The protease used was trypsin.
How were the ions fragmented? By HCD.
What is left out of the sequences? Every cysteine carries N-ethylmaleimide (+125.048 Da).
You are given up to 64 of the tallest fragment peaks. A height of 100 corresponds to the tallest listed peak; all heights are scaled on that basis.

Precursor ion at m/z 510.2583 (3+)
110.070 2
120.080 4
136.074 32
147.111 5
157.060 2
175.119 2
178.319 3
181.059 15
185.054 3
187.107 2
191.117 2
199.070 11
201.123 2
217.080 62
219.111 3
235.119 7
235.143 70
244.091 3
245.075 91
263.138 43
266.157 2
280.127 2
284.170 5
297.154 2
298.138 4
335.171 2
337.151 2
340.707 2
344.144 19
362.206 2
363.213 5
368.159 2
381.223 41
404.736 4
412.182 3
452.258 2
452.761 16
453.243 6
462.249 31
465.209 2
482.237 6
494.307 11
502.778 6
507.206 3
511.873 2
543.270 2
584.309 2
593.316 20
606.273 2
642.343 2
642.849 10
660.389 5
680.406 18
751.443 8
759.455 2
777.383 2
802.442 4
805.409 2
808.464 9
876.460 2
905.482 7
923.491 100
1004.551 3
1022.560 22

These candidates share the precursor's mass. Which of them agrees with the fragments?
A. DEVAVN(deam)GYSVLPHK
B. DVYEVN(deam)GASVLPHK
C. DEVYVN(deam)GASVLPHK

C. Ion types: b and y; matched: 11 for A, 15 for B and 19 for C.

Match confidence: 0.99
Assignments:
m/z 110.070: Imm-H
m/z 136.074: Imm-Y
m/z 147.111: y1
m/z 187.107: internal SV
m/z 191.117: y3 2+
m/z 217.080: a2
m/z 235.119: internal PH
m/z 235.143: internal VY-CO
m/z 244.091: internal N(deam)GA
m/z 245.075: b2
m/z 263.138: internal VY
m/z 284.170: y2
m/z 340.707: y6 2+
m/z 344.144: b3
m/z 362.206: internal VYV
m/z 363.213: y3-H2O
m/z 381.223: y3
m/z 404.736: y8 2+
m/z 453.243: y9-H2O 2+
m/z 462.249: y9 2+
m/z 494.307: y4
m/z 502.778: y10-H2O 2+
m/z 507.206: b4
m/z 584.309: y11-H2O 2+
m/z 593.316: y11 2+
m/z 606.273: b5
m/z 642.849: y12 2+
m/z 680.406: y6
m/z 751.443: y7
m/z 808.464: y8
m/z 905.482: y9-H2O
m/z 923.491: y9
m/z 1004.551: y10-H2O
m/z 1022.560: y10